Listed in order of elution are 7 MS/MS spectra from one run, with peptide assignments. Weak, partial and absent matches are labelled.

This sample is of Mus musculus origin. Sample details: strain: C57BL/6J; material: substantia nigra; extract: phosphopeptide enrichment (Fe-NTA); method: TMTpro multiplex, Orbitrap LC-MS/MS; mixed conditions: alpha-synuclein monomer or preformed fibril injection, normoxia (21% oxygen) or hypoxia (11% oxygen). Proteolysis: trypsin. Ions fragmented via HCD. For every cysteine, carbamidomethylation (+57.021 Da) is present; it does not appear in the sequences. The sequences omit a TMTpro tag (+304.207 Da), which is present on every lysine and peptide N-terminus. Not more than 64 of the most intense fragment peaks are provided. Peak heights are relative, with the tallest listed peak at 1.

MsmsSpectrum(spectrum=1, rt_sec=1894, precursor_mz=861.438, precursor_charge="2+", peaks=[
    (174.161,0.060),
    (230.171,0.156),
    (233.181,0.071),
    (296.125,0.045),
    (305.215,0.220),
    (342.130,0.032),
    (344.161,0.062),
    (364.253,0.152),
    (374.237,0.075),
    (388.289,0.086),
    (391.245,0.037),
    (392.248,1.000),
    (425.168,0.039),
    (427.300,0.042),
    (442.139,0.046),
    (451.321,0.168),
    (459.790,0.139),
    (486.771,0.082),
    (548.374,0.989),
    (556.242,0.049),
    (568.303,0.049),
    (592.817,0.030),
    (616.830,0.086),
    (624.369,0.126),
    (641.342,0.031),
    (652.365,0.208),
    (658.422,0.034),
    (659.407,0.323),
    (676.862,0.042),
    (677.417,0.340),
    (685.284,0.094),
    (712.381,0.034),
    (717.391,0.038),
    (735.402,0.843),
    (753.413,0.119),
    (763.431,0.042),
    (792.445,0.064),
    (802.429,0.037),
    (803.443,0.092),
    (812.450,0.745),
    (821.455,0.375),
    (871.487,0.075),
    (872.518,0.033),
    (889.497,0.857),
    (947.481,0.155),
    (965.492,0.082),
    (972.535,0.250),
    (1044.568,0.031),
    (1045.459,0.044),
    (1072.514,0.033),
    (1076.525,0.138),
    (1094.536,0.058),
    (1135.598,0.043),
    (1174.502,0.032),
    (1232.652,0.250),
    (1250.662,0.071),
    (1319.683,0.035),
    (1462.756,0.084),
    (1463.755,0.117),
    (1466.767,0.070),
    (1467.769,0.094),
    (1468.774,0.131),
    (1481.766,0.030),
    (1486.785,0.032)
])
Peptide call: SPYT[Phospho]PDEPK
Chance of being right: 99%
Fragment annotation:
y1	451.321
y2	548.374
y3	677.417
y4	792.445
y5	889.497
b1	392.248
b3	652.365
b6	1045.459
b7	1174.502
y3-18	659.407
y5-18	871.487
y6-98	972.535
y6-98^2	486.771
y7-98	1135.598
y7-98^2	568.303
y8-98	1232.652
y8-98^2	616.830
b4-98	735.402
b6-98	947.481
b7-98	1076.525
a1	364.253
a3	624.369
prec-98^2	812.450
int PDE	342.130
int PYT[Phospho]	442.139
cleaved tag	305.215

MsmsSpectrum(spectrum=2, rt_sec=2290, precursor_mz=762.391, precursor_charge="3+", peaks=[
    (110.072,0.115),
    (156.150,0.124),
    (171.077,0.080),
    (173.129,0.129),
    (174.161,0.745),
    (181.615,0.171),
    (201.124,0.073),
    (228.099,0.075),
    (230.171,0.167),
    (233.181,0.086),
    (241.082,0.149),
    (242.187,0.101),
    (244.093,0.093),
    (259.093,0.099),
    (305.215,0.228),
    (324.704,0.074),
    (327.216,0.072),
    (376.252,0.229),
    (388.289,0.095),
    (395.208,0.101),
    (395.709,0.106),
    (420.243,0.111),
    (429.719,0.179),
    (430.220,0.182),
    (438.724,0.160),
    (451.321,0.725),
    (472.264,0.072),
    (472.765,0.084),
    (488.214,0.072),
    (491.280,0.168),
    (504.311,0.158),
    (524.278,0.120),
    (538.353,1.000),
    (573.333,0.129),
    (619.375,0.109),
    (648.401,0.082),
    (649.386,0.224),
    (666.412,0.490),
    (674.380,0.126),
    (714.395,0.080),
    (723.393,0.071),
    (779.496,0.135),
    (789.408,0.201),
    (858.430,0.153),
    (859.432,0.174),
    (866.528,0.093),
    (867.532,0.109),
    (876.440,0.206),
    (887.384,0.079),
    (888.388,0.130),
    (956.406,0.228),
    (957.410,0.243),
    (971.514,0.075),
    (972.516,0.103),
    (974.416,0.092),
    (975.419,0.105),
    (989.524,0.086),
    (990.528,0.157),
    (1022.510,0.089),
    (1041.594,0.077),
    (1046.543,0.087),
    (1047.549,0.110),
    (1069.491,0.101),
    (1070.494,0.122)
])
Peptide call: AQS[Phospho]TDSLGTSSSLQSK
Chance of being right: 90%
Lower-ranked matches: AQST[Phospho]DSLGTSSSLQSK 10%
Fragment annotation (best match):
y1	451.321
y2	538.353
y3	666.412
y4	779.496
y5	866.528
b1	376.252
b2	504.311
b5	887.384
b6	974.416
y3-18	648.401
y3-17	649.386
y3-18^2	324.704
b3-98	573.333
b4-98	674.380
b5-98	789.408
b6-98	876.440
b6-18	956.406
b7-98	989.524
b7-18	1069.491
b8-98	1046.543
int SL-28	173.129
int SL	201.124
cleaved tag	305.215
b6-18 isotope	957.410
b6 isotope	975.419
b8-98 isotope	1047.549
b7-18 isotope	1070.494

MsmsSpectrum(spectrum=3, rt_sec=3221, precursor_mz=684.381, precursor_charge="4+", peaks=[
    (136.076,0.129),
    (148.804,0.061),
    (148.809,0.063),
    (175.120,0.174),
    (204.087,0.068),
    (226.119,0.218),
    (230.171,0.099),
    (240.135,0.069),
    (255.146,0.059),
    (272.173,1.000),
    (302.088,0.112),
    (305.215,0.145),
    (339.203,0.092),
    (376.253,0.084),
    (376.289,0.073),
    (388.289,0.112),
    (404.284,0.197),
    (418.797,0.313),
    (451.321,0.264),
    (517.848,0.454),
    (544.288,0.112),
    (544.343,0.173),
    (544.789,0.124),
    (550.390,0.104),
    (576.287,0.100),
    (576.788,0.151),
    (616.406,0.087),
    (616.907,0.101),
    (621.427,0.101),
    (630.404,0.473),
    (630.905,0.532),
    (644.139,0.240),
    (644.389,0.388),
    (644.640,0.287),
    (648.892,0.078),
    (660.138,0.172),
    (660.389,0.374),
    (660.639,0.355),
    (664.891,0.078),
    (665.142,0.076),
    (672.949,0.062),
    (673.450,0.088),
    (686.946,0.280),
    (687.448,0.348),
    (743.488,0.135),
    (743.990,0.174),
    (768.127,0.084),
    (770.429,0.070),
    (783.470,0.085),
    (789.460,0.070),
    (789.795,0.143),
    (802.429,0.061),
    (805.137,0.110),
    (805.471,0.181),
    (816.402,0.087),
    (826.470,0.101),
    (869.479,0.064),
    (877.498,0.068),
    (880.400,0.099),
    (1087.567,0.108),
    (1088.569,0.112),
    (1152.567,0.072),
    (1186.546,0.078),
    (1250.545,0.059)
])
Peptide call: VKPTPQLLPPTDRPM[Oxidation]S[Phospho]PR
Chance of being right: 85%
Fragment annotation:
y1	175.120
y2	272.173
b1	404.284
b2^2	418.797
b4^2	517.848
b6^2	630.404
b7^2	686.946
b8^2	743.488
y2-17	255.146
y10-98^2	576.287
a1	376.289
int PQL	339.203
cleaved tag	305.215
b6^2 isotope	630.905
b7^2 isotope	687.448
b8^2 isotope	743.990

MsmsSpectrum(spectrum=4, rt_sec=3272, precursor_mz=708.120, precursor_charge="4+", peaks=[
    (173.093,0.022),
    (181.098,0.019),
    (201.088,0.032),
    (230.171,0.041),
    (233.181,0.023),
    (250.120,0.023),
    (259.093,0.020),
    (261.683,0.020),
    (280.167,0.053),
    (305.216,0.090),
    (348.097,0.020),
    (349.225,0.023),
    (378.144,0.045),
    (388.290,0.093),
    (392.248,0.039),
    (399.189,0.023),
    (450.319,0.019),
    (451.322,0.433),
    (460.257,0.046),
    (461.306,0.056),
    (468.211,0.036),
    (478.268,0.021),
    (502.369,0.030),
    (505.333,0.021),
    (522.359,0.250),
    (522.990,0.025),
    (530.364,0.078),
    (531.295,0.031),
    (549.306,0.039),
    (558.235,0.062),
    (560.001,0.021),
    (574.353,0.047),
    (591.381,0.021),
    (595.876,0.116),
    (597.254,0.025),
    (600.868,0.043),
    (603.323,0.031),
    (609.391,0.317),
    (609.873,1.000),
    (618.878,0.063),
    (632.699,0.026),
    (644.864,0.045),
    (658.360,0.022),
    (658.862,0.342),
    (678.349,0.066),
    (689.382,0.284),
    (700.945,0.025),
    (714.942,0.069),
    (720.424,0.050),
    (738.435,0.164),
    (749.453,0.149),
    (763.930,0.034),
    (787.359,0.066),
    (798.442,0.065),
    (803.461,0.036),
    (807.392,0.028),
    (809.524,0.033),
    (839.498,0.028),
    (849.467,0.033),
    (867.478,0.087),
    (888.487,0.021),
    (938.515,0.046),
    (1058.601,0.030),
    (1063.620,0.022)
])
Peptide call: SLS[Phospho]DPKPLS[Phospho]PTAEESAK
Chance of being right: 98%
Fragment annotation:
y1	451.322
y2	522.359
y2^2	261.683
y3	609.391
y4	738.435
y5	867.478
y6	938.515
b1	392.248
b2	505.333
b4	787.359
b6^2	658.862
b8^2	763.930
y3-18	591.381
y4-18	720.424
y5-18	849.467
y9-98^2	603.323
b3-98	574.353
b4-98	689.382
b6-98^2	609.873
b8-98^2	714.942
b9-98^2	798.442
int TA	173.093
int AE	201.088
int EE	259.093
int PLS[Phospho]	378.144
int PTAE	399.189
int PK-28	502.369
int PK	530.364
cleaved tag	305.216

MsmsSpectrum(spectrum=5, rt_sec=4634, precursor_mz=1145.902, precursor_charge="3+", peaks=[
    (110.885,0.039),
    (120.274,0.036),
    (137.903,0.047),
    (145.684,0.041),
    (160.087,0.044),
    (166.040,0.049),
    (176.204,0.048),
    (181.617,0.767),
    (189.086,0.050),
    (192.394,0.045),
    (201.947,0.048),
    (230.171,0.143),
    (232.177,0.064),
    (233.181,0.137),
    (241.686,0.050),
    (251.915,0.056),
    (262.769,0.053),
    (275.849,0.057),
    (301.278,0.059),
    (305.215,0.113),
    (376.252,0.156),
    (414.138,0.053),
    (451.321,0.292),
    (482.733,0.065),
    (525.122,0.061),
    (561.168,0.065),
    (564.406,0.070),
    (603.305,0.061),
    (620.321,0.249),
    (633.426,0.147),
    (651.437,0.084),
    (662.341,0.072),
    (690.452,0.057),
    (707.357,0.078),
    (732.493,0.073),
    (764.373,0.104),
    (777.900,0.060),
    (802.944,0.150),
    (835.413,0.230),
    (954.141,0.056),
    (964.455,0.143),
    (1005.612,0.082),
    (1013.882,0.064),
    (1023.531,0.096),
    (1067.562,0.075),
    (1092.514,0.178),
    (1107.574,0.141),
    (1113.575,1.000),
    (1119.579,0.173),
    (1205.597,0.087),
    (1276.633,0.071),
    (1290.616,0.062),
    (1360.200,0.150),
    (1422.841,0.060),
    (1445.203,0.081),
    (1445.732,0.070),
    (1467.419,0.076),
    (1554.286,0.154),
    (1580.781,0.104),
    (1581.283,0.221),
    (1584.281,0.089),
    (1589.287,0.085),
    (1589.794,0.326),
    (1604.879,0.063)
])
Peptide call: AEDSGAEQLASEIEPSREESWVS[Phospho]IK
Chance of being right: 70%
Lower-ranked matches: AEDSGAEQLASEIEPSREES[Phospho]WVSIK 20%
Fragment annotation (best match):
y1	451.321
y2	564.406
b1	376.252
b3	620.321
b4	707.357
b5	764.373
b6	835.413
b7	964.455
b8	1092.514
b9	1205.597
b10	1276.633
y3-98	633.426
y4-98	732.493
y6-98	1005.612
cleaved tag	305.215

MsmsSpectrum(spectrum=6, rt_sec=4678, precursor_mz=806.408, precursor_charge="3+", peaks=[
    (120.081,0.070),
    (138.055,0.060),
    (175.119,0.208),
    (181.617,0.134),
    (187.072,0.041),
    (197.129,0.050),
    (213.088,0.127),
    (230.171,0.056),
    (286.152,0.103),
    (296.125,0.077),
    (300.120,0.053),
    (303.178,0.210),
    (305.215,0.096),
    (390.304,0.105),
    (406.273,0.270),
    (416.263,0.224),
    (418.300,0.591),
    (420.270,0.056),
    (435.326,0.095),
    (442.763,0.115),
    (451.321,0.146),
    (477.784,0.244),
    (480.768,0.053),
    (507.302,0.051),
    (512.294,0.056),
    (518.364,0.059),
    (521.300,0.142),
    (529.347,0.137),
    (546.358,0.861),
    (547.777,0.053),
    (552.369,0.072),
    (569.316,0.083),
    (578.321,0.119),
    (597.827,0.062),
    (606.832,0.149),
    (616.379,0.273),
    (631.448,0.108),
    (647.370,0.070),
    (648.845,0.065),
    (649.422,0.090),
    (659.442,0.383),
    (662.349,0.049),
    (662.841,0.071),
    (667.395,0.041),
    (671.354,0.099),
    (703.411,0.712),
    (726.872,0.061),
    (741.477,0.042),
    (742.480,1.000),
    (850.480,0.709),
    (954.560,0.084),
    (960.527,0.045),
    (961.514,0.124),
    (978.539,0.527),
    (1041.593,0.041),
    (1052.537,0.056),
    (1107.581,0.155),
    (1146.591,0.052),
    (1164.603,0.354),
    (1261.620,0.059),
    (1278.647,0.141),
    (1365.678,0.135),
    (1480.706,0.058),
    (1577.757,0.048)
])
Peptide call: LQIT[Phospho]PDSNGEQFSSLIQR
Chance of being right: 99%
Fragment annotation:
y1	175.119
y2	303.178
y3	416.263
y4	529.347
y5	616.379
y6	703.411
y7	850.480
y8	978.539
y9	1107.581
y10	1164.603
y11	1278.647
y12	1365.678
y13	1480.706
y14	1577.757
b1	418.300
b2	546.358
b3	659.442
b6	1052.537
y2-17	286.152
y8-18	960.527
y8-17	961.514
y8-18^2	480.768
y10-18	1146.591
y11-17	1261.620
b4-98	742.480
b6-98	954.560
b7-98	1041.593
a1	390.304
a2	518.364
a3	631.448
int GE	187.072
int PD	213.088
int PDS	300.120
imm(F)	120.081
cleaved tag	305.215

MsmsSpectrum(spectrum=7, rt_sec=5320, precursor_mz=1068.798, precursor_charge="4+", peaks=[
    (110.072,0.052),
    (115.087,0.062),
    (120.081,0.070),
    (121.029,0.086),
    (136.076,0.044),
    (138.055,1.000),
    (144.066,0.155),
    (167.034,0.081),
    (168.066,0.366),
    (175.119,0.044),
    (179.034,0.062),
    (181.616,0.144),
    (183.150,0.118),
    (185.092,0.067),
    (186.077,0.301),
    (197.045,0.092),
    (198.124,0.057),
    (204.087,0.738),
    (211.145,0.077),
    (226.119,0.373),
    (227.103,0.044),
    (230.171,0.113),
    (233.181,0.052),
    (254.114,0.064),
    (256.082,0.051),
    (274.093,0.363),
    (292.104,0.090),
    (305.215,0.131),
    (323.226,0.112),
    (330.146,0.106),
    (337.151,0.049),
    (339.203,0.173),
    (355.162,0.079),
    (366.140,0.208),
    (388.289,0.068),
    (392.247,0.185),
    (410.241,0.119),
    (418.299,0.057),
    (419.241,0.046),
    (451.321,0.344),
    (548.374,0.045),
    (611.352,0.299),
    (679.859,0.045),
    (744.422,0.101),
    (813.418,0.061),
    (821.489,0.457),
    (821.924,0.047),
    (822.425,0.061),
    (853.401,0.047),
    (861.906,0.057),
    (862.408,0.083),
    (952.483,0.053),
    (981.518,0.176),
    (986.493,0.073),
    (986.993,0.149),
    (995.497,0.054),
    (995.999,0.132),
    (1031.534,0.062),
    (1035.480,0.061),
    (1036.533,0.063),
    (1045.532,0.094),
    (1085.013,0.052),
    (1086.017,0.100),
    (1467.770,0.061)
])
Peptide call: SPSVS[Phospho]PDRGSTPTSPYSVPQIAPLPSSTLCPICK
Chance of being right: 35%
Lower-ranked matches: SPS[Phospho]VSPDRGSTPTSPYSVPQIAPLPSSTLCPICK 10%; SPSVSPDRGSTPTS[Phospho]PYSVPQIAPLPSSTLCPICK 5%
Fragment annotation (best match):
y1	451.321
y2	611.352
y4	821.489
y5	981.518
b1	392.247
b5-98	744.422
b14-98^2	821.924
b14-18^2	861.906
b17-98^2	995.497
b17-18^2	1035.480
b18-18^2	1085.013
int PQI	339.203
int PQIA	410.241
imm(Y)	136.076
cleaved tag	305.215
b14-98^2 isotope	822.425
b14-18^2 isotope	862.408